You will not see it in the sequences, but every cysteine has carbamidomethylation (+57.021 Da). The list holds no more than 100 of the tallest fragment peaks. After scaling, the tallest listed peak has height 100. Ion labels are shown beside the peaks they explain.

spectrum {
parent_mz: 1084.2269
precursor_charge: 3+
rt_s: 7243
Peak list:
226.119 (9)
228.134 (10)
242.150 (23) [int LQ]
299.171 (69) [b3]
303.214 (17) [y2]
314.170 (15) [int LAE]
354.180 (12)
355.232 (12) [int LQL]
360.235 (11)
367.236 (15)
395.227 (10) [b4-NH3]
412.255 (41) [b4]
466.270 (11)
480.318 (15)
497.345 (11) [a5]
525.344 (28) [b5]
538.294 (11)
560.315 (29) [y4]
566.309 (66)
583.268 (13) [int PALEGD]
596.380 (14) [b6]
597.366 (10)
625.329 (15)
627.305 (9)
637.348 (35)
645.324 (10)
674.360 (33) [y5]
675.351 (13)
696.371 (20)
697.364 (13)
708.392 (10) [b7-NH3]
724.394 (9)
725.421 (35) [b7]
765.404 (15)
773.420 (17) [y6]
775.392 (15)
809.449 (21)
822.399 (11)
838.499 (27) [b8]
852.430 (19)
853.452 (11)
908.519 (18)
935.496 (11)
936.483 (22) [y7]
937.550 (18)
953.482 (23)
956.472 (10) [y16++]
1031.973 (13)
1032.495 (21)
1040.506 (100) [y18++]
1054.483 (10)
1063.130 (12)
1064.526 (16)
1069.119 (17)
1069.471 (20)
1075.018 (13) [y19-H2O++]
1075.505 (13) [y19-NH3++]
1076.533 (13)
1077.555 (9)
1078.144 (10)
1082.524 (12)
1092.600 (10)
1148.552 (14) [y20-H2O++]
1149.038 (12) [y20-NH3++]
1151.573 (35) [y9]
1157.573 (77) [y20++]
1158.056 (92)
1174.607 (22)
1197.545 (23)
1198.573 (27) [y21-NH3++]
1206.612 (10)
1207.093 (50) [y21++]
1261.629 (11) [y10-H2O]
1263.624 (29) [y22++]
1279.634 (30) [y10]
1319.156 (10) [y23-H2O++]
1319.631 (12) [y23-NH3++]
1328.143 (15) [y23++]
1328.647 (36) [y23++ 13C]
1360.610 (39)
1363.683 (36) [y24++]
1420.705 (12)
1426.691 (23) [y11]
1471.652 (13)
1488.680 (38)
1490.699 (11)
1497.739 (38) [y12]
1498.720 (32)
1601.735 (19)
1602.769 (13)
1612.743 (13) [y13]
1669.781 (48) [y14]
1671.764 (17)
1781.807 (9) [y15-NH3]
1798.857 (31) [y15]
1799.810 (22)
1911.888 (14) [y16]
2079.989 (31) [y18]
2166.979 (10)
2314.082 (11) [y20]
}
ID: GLQLLAELVFSPALEGDAFQSQYVNQEKR
Est. probability: 99%
Modifications: none
Calculated mass: 3249.6670 Da
Mass error: -2.5 ppm
Backbone bonds with an ion: 21 of 28
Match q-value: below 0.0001
Order taken from the database: G1-Q3, F10-S11, P12-A13, S21-Q22, Q26-E27, K28-R29

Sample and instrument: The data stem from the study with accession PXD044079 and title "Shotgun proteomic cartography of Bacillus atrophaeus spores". The biological material was derived from Bacillus atrophaeus ATCC 9372. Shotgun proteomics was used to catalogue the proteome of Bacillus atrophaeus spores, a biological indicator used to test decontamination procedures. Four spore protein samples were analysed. Sample details: strain: ATCC 9372; material: spores; extract: SDS-PAGE single band, trypsin digest. For digestion, trypsin was used. Spectra from Q Exactive HF.